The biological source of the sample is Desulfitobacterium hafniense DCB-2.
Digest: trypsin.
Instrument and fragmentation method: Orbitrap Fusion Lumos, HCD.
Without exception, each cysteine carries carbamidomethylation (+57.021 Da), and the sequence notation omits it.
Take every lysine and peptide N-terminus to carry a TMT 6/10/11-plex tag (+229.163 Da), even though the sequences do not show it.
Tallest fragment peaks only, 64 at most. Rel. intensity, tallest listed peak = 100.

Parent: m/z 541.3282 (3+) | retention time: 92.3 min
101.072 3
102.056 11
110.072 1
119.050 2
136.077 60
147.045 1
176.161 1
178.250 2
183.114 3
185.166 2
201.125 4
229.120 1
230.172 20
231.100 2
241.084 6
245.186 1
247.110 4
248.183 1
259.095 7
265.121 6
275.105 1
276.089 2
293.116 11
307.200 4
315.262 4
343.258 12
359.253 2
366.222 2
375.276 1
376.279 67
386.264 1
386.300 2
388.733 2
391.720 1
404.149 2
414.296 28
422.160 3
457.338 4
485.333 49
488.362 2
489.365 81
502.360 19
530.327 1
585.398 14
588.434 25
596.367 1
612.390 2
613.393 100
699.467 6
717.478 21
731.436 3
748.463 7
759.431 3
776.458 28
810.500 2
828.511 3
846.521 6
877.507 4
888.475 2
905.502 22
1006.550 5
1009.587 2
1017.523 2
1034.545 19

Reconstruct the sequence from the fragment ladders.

Precursor neutral mass is 1620.963 Da (m/z 541.3282, charge state 3+).

Starting from water plus a proton (19.018), the y series reads from the C-terminus:
y1 376.279: +357.261 = K(+229.16)
y2 489.365: +113.086 = L/I
y3 588.434: +99.069 = V
y4 717.478: +129.044 = E
y5 846.521: +129.043 = E
y6 1009.587: +163.066 = Y
Remainder from the last y ion to MH+: 612.38 = a stretch of undetermined residues

b fragments, read from the N-terminus, starting with one proton (1.007):
b1 343.258: +342.251 = L/I with the terminal +229.16
b2 414.296: +71.038 = A
b3 485.333: +71.037 = A
b4 613.393: +128.060 = Q
b5 776.458: +163.065 = Y
b6 905.502: +129.044 = E
b7 1034.545: +129.043 = E
Mass difference, last b ion to MH+ minus H2O: 569.41 = a stretch of undetermined residues

The matching peptide is LAAQYEEVLK; 1620.949 Da is its calculated mass. The mass differences alone cannot distinguish L from I.

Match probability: 0.99
Labelled peaks: imm. Q 101.072, imm. E 102.056, imm. Y 136.077, int(EV-CO) 201.125, int(EV) 229.120, intact tag 230.172, int(EE-CO) 231.100, int(EE-H2O) 241.084, y2 2+ 245.186, int(EE) 259.095, int(YE-CO) 265.121, int(YE-H2O) 275.105, int(YE) 293.116, a1 315.262, b1 343.258, y1-NH3 359.253, y1 376.279, a2 386.300, int(YEE-H2O) 404.149, b2 414.296, int(YEE) 422.160, a3 457.338, b3 485.333, y2 489.365, a4 585.398, y3 588.434, b4-NH3 596.367, b4 613.393, y4-H2O 699.467, y4 717.478, a5 748.463, b5-NH3 759.431, b5 776.458, y5-H2O 828.511, y5 846.521, a6 877.507, b6-NH3 888.475, b6 905.502, a7 1006.550, y6 1009.587, b7-NH3 1017.523, b7 1034.545